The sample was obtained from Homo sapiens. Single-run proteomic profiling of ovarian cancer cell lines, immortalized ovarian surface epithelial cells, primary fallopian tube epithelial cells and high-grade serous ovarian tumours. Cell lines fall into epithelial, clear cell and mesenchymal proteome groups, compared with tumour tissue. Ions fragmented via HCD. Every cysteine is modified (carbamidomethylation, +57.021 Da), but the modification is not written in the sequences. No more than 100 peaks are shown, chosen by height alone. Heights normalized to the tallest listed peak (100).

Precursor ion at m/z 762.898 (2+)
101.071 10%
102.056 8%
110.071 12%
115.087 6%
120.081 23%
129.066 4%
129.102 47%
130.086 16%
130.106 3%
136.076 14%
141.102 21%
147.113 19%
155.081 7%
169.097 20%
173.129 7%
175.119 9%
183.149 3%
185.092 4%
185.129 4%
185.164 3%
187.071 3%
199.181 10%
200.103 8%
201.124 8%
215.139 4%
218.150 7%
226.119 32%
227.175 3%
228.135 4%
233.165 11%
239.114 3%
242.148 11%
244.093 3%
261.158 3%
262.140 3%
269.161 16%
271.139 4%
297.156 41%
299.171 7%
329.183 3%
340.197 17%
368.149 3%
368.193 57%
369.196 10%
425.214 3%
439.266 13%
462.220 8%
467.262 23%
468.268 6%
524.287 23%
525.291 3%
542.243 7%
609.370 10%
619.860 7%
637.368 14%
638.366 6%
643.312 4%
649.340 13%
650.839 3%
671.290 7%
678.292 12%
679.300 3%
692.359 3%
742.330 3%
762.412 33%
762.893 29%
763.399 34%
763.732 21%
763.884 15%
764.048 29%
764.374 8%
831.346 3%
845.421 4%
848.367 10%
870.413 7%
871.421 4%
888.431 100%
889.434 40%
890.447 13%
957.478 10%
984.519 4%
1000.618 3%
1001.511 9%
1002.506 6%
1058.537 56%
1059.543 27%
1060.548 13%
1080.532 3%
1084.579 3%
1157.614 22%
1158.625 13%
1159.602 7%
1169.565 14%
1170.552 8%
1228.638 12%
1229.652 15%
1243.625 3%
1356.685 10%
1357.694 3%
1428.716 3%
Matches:
  PAGAAVGIPLSEDEAK [confident]
Modifications: none; Calculated monoisotopic mass: 1523.7831 Da; Explained intensity: 63%; Neutral mass: 1523.781 Da; Stretches of unproven order: P1-A2, P9-L10, S11-E12, D13-E14
Explained peaks: {"101.07": "internal AG-CO", "102.06": "imm E", "129.07": "internal AG", "129.10": "y(1)-H2O", "130.09": "y(1)-NH3", "130.11": "y(1)-H2O iso1", "141.10": "a(2)", "147.11": "y(1)", "169.10": "b(2)", "200.10": "internal AGA", "201.12": "y(2)-NH3", "218.15": "y(2)", "226.12": "b(3)", "228.14": "internal AVG", "269.16": "a(4)", "271.14": "internal AGAA", "297.16": "b(4)", "299.17": "internal GAAV", "329.18": "y(3)-H2O", "340.20": "a(5)", "368.19": "b(5)", "369.20": "b(5) iso1", "439.27": "a(6)", "462.22": "y(4)", "467.26": "b(6)", "468.27": "b(6) iso1", "524.29": "b(7)", "525.29": "b(7) iso1", "542.24": "internal PLSED", "609.37": "a(8)", "637.37": "b(8)", "638.37": "b(8) iso1", "671.29": "internal PLSEDE", "678.29": "y(6)", "679.30": "y(6) iso1", "888.43": "y(8)", "889.43": "y(8) iso1", "1001.51": "y(9)", "1002.51": "y(9) iso1", "1058.54": "y(10)", "1059.54": "y(10) iso1", "1060.55": "y(10) iso2", "1157.61": "y(11)", "1158.63": "y(11) iso1", "1228.64": "y(12)", "1229.65": "y(12) iso1"}